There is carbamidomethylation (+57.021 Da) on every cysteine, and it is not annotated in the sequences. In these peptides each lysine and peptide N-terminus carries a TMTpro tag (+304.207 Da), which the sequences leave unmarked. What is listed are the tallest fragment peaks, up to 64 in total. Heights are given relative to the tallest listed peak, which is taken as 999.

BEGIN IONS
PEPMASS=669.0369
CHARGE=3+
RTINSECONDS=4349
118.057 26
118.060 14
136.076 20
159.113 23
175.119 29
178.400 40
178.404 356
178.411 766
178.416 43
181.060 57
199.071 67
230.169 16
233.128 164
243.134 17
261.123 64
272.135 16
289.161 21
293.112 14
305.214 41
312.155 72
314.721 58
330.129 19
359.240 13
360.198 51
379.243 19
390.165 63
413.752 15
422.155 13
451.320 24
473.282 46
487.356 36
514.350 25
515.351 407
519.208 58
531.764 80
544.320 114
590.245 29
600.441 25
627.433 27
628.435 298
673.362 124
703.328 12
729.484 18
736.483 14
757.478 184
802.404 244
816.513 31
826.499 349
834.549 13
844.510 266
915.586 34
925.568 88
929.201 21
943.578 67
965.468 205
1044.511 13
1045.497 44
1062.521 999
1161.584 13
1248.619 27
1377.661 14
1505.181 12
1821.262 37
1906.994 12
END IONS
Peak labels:
  175.119 y1 +R
  289.161 y2 +N
  360.198 y3 +A
  473.282 y4 +L
  544.320 y5 +A
  673.362 y6 +E
  802.404 y7 +E
  965.468 y8 +Y
  1062.521 y9 +P
  531.764 y9^2
  1161.584 y10 +V
  1248.619 y11 +S
  1377.661 y12 +E
  515.351 b2 +PL
  628.435 b3 +L
  757.478 b4 +E
  844.510 b5 +S
  943.578 b6 +V
  272.135 y2-NH3
  1044.511 y9-H2O
  1045.497 y9-NH3
  826.499 b5-H2O
  925.568 b6-H2O
  487.356 a2
  600.441 a3
  729.484 a4
  816.513 a5
  915.586 a6
  233.128 int. PY-CO
  243.134 int. LE
  261.123 int. PY
  293.112 int. YE
  330.129 int. EEA
  390.165 int. PYE
  422.155 int. YEE
  519.208 int. PYEE
  590.245 int. PYEEA
  703.328 int. PYEEAL
  136.076 imm(Y)
  305.214 whole tag
ID: PLLESVPYEEALANR (0.99)
Modifications: only the fixed ones | Chemical formula: C84[13C]7H146N20[15N]2O28 | Theoretical neutral mass: 2004.0852 Da | Mass error: +1.8 ppm | Intensity explained: 71% | From protein: Protein phosphatase 1 regulatory subunit 21 (PPP1R21, Q6ZMI0) | Species: Homo sapiens | Neutral mass: 2004.089 Da | Order not fixed by the main ion series: P1-L2

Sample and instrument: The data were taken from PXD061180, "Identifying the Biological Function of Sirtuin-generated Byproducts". Species: Homo sapiens. Conditions of this sample: strain: HCT116; material: cell lysate; extract: soluble fraction after 48-58 °C heat gradient; multiplexed treatments: water control, O-acetyl-ADP-ribose, ADP-ribose, nicotinamide, NAD, AMP (1 mM each). The enzyme used for digestion was trypsin. The peptide ions were fragmented by HCD; the mass spectrometer was Orbitrap Fusion Lumos.